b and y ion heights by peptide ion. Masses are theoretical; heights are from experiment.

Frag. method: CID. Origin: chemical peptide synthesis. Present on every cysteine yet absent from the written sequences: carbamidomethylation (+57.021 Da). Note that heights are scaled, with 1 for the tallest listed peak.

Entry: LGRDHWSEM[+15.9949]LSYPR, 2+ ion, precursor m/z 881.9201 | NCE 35
442.241|1.000 [b4]
718.817|0.250 [y11²⁺]
852.411|0.500 [b7]
981.454|0.500 [b8]
1321.599|0.500 [y10]

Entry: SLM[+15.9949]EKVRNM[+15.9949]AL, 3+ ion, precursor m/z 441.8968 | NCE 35
132.102|0.030 [y1]
201.123|0.060 [b2]
203.139|0.020 [y2]
424.245|0.050 [y7²⁺]
430.737|0.020 [b7²⁺]
487.758|0.010 [b8²⁺]
488.766|0.070 [y8²⁺]
561.276|0.120 [b9²⁺]
562.284|1.000 [y9²⁺]
596.794|0.670 [b10²⁺]
605.296|0.100 [b5]
618.826|0.020 [y10²⁺]
620.318|0.010 [y5]

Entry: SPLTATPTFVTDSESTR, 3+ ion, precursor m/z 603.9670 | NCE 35
363.199|0.050 [y3]
398.178|0.033 [y7²⁺]
447.712|0.050 [y8²⁺]
470.261|0.050 [b5]
492.241|0.050 [y4]
521.246|0.017 [y9²⁺]
571.309|1.000 [b6]
579.273|0.083 [y5]
670.820|0.017 [y12²⁺]
694.300|0.100 [y6]
706.339|0.033 [y13²⁺]
756.862|0.017 [y14²⁺]
769.409|0.050 [b8]
795.348|0.167 [y7]
813.404|0.033 [y15²⁺]
894.416|0.017 [y8]
916.477|0.117 [b9]
1015.546|0.050 [b10]

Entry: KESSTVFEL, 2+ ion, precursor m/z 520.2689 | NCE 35
258.145|0.020 [b2]
261.145|0.170 [y2]
345.177|0.040 [b3]
390.200|0.140 [b7²⁺]
408.213|0.590 [y3]
432.209|0.070 [b4]
454.722|0.810 [b8²⁺]
507.281|0.070 [y4]
533.257|0.080 [b5]
608.329|0.030 [y5]
632.325|0.930 [b6]
695.361|0.030 [y6]
779.393|0.670 [b7]
782.393|0.030 [y7]
908.436|1.000 [b8]

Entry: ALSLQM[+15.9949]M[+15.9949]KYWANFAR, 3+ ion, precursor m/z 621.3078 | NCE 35
185.128|0.020 [b2]
246.156|0.020 [y2]
254.137|0.030 [y4²⁺]
272.160|0.030 [b3]
382.696|0.020 [y6²⁺]
385.245|0.010 [b4]
393.224|0.030 [y3]
464.227|0.020 [y7²⁺]
468.238|0.030 [b8²⁺]
507.267|0.140 [y4]
513.303|0.020 [b5]
528.275|0.030 [y8²⁺]
549.770|0.100 [b9²⁺]
578.305|0.290 [y5]
601.792|0.040 [y9²⁺]
642.809|0.130 [b10²⁺]
660.339|0.020 [b6]
675.310|0.120 [y10²⁺]
678.328|0.070 [b11²⁺]
735.349|0.020 [b12²⁺]
739.339|0.190 [y11²⁺]
764.384|0.240 [y6]
795.881|0.160 [y12²⁺]
807.374|0.080 [b7]
808.884|0.040 [b13²⁺]
839.397|1.000 [y13²⁺]
844.402|0.020 [b14²⁺]
927.447|0.030 [y7]
935.469|0.020 [b8]
1098.532|0.030 [b9]

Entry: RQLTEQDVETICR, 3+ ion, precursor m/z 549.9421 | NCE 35
175.119|0.050 [y1]
275.144|0.040 [y4²⁺]
335.150|0.270 [y2]
339.666|0.060 [y5²⁺]
378.704|0.040 [b6²⁺]
389.200|0.080 [y6²⁺]
398.251|0.060 [b3]
436.217|0.310 [b7²⁺]
446.713|0.050 [y7²⁺]
448.234|0.260 [y3]
485.751|1.000 [b8²⁺]
499.299|0.050 [b4]
510.743|0.040 [y8²⁺]
575.264|0.010 [y9²⁺]
600.796|0.280 [b10²⁺]
625.788|0.040 [y10²⁺]
628.341|0.090 [b5]
657.338|0.110 [b11²⁺]
678.324|0.790 [y5]
737.354|0.160 [b12²⁺]
756.400|0.060 [b6]
777.392|0.060 [y6]
871.427|0.170 [b7]
892.419|0.070 [y7]
970.495|0.090 [b8]